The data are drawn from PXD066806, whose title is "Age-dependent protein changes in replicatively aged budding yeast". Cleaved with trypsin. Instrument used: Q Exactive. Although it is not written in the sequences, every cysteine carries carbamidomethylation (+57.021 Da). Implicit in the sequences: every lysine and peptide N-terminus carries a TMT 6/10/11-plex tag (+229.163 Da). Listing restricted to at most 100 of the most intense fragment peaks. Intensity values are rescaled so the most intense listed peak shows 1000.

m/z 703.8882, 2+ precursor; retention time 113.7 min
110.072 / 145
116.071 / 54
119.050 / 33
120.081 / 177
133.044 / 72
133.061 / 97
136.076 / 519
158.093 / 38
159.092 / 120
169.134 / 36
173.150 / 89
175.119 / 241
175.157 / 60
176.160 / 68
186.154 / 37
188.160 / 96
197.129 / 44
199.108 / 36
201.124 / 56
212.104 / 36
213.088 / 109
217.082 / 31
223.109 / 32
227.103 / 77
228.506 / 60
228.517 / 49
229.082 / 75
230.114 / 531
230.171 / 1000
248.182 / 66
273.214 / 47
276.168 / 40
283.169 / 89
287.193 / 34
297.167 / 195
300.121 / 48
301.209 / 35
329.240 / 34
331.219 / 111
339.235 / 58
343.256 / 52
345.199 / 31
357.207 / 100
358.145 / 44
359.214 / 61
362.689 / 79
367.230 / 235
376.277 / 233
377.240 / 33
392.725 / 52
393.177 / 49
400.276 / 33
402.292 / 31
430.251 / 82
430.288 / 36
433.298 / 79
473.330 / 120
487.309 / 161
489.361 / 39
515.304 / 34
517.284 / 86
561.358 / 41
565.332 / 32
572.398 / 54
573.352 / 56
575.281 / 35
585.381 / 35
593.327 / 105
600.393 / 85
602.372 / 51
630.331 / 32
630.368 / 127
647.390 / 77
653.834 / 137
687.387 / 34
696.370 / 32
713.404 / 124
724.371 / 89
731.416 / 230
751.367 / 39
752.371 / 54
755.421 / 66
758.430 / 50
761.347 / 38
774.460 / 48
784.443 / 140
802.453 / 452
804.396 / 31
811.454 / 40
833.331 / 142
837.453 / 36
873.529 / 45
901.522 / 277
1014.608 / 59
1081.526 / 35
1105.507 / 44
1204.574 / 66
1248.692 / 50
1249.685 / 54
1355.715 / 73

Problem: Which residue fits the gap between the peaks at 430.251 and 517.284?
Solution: The spacing of 87.033 matches serine (S), whose residue mass is 87.032.

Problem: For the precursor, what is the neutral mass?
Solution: It comes to 1405.762 Da, via (m/z − 1.00728) × 2.

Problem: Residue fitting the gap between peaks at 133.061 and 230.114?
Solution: The residue mass of proline (P) is 97.053, which matches the gap of 97.053.

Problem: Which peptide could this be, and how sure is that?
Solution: AESITAVLYPN
Confidence: near certain

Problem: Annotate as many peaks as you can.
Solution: 133.061 y1, 230.114 y2, 393.177 y3, 301.209 b1, 430.251 b2, 517.284 b3, 630.368 b4, 731.416 b5, 802.453 b6, 901.522 b7, 1014.608 b8, 212.104 y2-H2O, 213.088 y2-NH3, 713.404 b5-H2O, 784.443 b6-H2O, 273.214 a1, 602.372 a4, 774.460 a6, 873.529 a7, 136.076 imm. Y, 230.171 whole tag

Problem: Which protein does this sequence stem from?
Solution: Glycogen phosphorylase (GPH1, P06738), residues 331 to 341.

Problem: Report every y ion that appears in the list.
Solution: y1, y2 and y3.